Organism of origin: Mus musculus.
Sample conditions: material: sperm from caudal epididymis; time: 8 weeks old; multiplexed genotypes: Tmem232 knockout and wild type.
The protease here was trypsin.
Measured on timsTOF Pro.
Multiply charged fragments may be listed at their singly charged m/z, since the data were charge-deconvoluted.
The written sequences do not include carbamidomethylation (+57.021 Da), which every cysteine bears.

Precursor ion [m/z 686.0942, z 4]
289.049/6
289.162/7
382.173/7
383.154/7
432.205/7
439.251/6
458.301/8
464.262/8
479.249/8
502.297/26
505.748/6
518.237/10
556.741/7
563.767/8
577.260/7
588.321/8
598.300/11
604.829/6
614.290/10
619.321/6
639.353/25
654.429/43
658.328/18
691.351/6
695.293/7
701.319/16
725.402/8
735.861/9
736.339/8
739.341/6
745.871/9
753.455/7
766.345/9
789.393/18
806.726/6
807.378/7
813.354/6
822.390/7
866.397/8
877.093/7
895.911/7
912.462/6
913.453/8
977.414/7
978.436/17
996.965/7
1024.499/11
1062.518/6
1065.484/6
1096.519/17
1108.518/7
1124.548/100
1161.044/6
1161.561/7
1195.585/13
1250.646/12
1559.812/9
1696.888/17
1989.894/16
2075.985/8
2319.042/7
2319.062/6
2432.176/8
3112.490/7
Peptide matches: {"LPVLEN(deam)GKPDTSFFAPDCIHLNQK": "moderate, 70%", "another sequence or form": "very weak, 30%"}
Observed mass: 2740.348 Da
Fragment ions:
- 1124.548: y9
- 502.297: y4
- 639.353: y5
- 1989.894: b18
- 1195.585: y10
- 598.300: y10++
- 736.339: int PDCIHL
- 2432.176: y21
- 382.173: int SFF
- 2319.062: y20
- 912.462: y7
- 439.251: int PVLE
- 691.351: b13-H2O++
- 505.748: y8-NH3++